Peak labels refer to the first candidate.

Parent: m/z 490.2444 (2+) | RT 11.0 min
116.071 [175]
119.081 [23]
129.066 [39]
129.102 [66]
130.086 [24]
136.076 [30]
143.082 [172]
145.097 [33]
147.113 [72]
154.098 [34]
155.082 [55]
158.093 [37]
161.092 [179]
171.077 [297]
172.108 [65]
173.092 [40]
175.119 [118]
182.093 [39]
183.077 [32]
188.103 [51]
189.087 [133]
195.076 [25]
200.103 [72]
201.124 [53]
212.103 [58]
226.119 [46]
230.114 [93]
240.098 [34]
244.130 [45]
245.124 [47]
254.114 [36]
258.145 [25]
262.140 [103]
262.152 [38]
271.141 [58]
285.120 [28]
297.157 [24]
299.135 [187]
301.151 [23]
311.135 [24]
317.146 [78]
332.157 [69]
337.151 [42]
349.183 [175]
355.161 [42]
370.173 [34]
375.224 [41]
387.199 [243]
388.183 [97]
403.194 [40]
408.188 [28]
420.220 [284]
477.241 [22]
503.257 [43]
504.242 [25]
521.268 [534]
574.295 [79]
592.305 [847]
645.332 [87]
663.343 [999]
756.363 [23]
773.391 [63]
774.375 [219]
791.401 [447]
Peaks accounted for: y1 +R 175.12; y2 +S 262.15; y3 +S 349.18; y4 +A 420.22; y5 +T 521.27; y6 +A 592.31; y7 +A 663.34; y8 +Q 791.40; b2 +ST 189.09; b3 +Q 317.15; b4 +A 388.18; y1-17 158.09; y2-17 245.12; y3-17 332.16; y4-17 403.19; y5-18 503.26; y5-17 504.24; y6-18 574.30; y7-18 645.33; y8-18 773.39; y8-17 774.38; y8-18^2 387.20; b2-18 171.08; b3-18 299.14; b4-18 370.17; a2 161.09; int AA 143.08; int AT-28 145.10; int AT-18 155.08; int QA-28 172.11; int AT 173.09; int QA 200.10; int TQ-18 212.10; int AAT-18 226.12; int TQ 230.11; int AAT 244.13; int QAA 271.14; int TQA 301.15
Potential peptides: {"STQAATASSR": "99%"}
Modifications: none; Elemental formula: C37H66N14O17; Calculated monoisotopic mass: 978.4730 Da; Explained intensity: 84%; Protein: Glycine amidinotransferase, mitochondrial (GATM, P50440); Position in protein: 38-47; Taxon: Homo sapiens; Order not shown by the fragments: S1-T2

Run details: The material is from Homo sapiens. Sample details: clinical group: histologically normal; time: adult; material: liver; extract: SDS-PAGE gel protein fractionation; method: gel fractionation, LTQ Orbitrap Elite; fraction: 12. The spectra were recorded with HCD fragmentation.